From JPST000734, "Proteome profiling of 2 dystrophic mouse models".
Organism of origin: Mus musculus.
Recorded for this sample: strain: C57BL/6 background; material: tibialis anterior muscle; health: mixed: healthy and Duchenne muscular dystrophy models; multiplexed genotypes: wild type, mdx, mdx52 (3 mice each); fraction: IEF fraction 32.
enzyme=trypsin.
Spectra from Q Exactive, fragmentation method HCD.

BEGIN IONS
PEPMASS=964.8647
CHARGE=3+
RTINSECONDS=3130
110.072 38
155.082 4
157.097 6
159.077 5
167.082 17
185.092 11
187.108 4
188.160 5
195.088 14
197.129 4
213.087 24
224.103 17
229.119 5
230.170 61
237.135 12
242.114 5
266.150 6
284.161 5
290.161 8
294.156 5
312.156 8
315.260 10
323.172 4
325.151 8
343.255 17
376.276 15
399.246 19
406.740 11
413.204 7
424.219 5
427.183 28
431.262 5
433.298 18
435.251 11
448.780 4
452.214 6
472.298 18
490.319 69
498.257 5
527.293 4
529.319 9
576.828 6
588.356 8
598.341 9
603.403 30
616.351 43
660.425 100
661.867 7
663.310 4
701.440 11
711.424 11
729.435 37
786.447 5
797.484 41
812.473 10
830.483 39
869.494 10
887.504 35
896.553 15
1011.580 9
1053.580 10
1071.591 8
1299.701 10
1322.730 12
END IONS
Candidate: (+229.16)-IEGSITGPSVEIGTPDVDVHGLGGK(+229.16)
Confidence: 99%
Modified residues: a TMT 6/10/11-plex tag on the N-terminus and a TMT 6/10/11-plex tag on K25
Monoisotopic mass: 2891.5646 Da
Precursor mass error: +2.7 ppm
Bonds covered: 18 of 24
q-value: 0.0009
From protein: AHNAK nucleoprotein (Ahnak, E9Q616)
Protein positions: 410-434
Precursor neutral mass: 2891.572 Da
Peak assignments:
110.072 → Imm-H
155.082 → int(GP)
157.097 → int(PS-CO)
159.077 → int(TG)
167.082 → int(PS-H2O)
185.092 → int(PS)
187.108 → int(SV)
195.088 → int(HG)
213.087 → int(PD)
224.103 → int(GPS-H2O)
229.119 → int(VE)
230.170 → cleaved tag
237.135 → int(VH)
242.114 → int(GPS)
266.150 → int(PSV-H2O)
284.161 → int(PSV)
294.156 → int(VHG)
312.156 → int(PDV)
315.260 → a1
343.255 → b1
376.276 → y1
399.246 → y6++
413.204 → int(PSVE)
427.183 → int(PDVD)
433.298 → y2
448.780 → y7++
472.298 → b2
490.319 → y3
529.319 → b3
588.356 → a4
598.341 → b4-H2O
603.403 → y4
616.351 → b4
660.425 → y5
661.867 → y11++
663.310 → int(PDVDVH)
701.440 → a5
711.424 → b5-H2O
729.435 → b5
797.484 → y6
812.473 → b6-H2O
830.483 → b6
869.494 → b7-H2O
887.504 → b7
896.553 → y7
1011.580 → y8
1053.580 → b9-H2O
1071.591 → b9
1299.701 → b11
1322.730 → y11